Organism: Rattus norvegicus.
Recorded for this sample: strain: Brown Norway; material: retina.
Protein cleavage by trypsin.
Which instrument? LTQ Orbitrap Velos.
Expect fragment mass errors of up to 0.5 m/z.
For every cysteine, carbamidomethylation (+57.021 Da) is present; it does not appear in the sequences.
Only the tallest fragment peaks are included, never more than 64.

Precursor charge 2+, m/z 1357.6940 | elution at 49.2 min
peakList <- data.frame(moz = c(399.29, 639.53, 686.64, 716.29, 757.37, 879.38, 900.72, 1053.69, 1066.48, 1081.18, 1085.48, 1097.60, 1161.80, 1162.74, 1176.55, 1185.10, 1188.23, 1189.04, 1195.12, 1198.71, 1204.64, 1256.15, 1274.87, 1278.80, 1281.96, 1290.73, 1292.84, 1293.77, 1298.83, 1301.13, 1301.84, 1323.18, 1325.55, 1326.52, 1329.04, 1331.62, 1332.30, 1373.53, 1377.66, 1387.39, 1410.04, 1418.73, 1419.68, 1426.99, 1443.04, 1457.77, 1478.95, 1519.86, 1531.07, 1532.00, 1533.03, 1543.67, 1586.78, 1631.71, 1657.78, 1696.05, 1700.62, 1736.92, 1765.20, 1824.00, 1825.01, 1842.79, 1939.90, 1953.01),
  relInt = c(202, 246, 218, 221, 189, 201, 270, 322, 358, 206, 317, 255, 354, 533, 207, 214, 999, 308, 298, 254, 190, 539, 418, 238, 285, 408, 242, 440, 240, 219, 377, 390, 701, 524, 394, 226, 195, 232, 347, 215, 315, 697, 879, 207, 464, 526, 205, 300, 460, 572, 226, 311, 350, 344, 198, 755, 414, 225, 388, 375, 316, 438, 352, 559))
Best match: LPEGTTYEEYLGAEYLQAVGNIRK - fairly high, 90%
Modified residues: none
Matched intensity: 25%
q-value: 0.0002
Observed mass: 2713.373 Da
Order taken from the database: P2-E3, G4-Y7, E9-Y10, G12-A13, Y15-Q17, V19-K24
Peak assignments: {"399.29": "y3-NH3", "686.64": "y6", "757.37": "y7", "1161.80": "y10", "1188.23": "y21++", "1290.73": "y11", "1301.13": "y23++", "1418.73": "y13", "1532.00": "y14", "1533.03": "y14 M+1", "1824.00": "y16", "1825.01": "y16 M+1", "1939.90": "b17-H2O", "1953.01": "y17"}